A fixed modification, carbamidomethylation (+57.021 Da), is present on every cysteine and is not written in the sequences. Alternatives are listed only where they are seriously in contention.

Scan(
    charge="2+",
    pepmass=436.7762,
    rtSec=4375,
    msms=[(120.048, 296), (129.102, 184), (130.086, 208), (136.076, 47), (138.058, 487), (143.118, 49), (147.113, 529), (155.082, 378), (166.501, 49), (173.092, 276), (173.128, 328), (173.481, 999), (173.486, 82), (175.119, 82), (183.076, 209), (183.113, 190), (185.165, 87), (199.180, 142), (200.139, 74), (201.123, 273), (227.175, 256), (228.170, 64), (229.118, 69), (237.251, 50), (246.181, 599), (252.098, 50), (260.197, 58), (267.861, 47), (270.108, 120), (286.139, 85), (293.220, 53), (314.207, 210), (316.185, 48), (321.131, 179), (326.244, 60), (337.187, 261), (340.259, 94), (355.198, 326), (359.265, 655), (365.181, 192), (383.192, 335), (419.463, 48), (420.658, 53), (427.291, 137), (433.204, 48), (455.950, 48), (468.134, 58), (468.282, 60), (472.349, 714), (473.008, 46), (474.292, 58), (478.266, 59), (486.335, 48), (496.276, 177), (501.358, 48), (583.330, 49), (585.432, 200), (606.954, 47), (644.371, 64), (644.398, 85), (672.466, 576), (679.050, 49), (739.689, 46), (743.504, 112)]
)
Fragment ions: 147.113 -> y1, 246.181 -> y2, 359.265 -> y3, 472.349 -> y4, 585.432 -> y5, 293.220 -> y5²⁺, 672.466 -> y6, 743.504 -> y7, 129.102 -> y1-H2O, 130.086 -> y1-NH3, 228.170 -> y2-H2O, 183.076 -> b2-H2O, 270.108 -> b3-H2O, 383.192 -> b4-H2O, 496.276 -> b5-H2O, 173.092 -> a2, 173.128 -> internal-SL-CO, 183.113 -> internal-SL-H2O, 199.180 -> internal-LL-CO, 201.123 -> internal-SL, 227.175 -> internal-LL, 314.207 -> internal-SLL, 326.244 -> internal-LLV, 340.259 -> internal-LLL, 427.291 -> internal-SLLL
Possible identities: {"EASLLLVK": "99%"}
Molecular formula: C40H73N9O12; Calculated monoisotopic mass: 871.5379 Da; Precursor mass error: -0.0 ppm; Intensity explained: 58%; Backbone bonds with an ion: 7 of 7; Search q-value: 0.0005; Taxon: Chlamydomonas reinhardtii

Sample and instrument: Organism of origin: Chlamydomonas reinhardtii. Sample details: material: soluble secretome of mating gametes; extract: SDS-PAGE gel slice, tryptic digest. The digest was prepared with trypsin. Precursors were fragmented using HCD; instrument: Orbitrap Fusion.